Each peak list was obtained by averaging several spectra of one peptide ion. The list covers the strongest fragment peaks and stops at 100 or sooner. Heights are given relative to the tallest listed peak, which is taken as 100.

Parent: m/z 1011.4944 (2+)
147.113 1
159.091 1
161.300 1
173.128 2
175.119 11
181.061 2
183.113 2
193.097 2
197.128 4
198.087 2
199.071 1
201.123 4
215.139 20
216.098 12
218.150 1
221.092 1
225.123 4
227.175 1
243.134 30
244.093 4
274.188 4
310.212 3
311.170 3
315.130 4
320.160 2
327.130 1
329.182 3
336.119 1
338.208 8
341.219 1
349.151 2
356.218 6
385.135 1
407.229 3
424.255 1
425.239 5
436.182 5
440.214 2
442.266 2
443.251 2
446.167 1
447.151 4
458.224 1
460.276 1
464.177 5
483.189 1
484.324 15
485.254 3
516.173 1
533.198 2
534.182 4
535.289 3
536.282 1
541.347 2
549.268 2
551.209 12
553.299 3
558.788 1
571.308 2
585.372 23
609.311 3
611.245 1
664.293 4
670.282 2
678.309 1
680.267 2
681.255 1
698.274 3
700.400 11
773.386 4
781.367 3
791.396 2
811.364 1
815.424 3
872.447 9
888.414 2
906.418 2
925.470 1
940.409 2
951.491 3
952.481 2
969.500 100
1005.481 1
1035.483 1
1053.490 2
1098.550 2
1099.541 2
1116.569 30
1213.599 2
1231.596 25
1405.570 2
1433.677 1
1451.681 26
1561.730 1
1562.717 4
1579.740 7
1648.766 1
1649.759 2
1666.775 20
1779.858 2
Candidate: ELLSQY(+57.02)DFPGDDTPIVR, probability 0.99
Mods: carbamidomethylation on Y6 | Chemical formula: C90H136N22O31 | Monoisotopic mass: 2020.9742 Da | Share of listed intensity explained: 85% | Order not shown by the fragments: E1-L2, P14-I15
Labelled peaks:
m/z 175.119: y1
m/z 274.188: y2
m/z 484.324: y4
m/z 585.372: y5
m/z 700.400: y6
m/z 815.424: y7
m/z 872.447: y8
m/z 969.500: y9
m/z 485.254: y9++
m/z 1116.569: y10
m/z 558.788: y10++
m/z 1231.596: y11
m/z 1451.681: y12
m/z 1579.740: y13
m/z 1666.775: y14
m/z 1779.858: y15
m/z 243.134: b2
m/z 356.218: b3
m/z 443.251: b4
m/z 571.308: b5
m/z 791.396: b6
m/z 906.418: b7
m/z 1053.490: b8
m/z 951.491: y9-H2O
m/z 952.481: y9-NH3
m/z 1098.550: y10-H2O
m/z 1099.541: y10-NH3
m/z 1433.677: y12-H2O
m/z 1561.730: y13-H2O
m/z 1562.717: y13-NH3
m/z 781.367: y13-H2O++
m/z 1648.766: y14-H2O
m/z 1649.759: y14-NH3
m/z 225.123: b2-H2O
m/z 338.208: b3-H2O
m/z 425.239: b4-H2O
m/z 553.299: b5-H2O
m/z 773.386: b6-H2O
m/z 888.414: b7-H2O
m/z 1035.483: b8-H2O
m/z 215.139: a2
m/z 173.128: internal LS-CO
m/z 183.113: internal LS-H2O
m/z 198.087: internal SQ-H2O
m/z 201.123: internal LS
m/z 216.098: internal SQ
m/z 227.175: internal LL
m/z 310.212: internal PIV
m/z 311.170: internal LSQ-H2O
m/z 329.182: internal LSQ
m/z 336.119: internal Y(+57.02)D
m/z 349.151: internal QY(+57.02)
m/z 385.135: internal PGDD
m/z 436.182: internal SQY(+57.02)
m/z 442.266: internal LLSQ
m/z 464.177: internal QY(+57.02)D
m/z 483.189: internal Y(+57.02)DF
m/z 549.268: internal LSQY(+57.02)
m/z 551.209: internal SQY(+57.02)D
m/z 611.245: internal QY(+57.02)DF

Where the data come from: Source organism: Escherichia coli. Peptides were fragmented with HCD.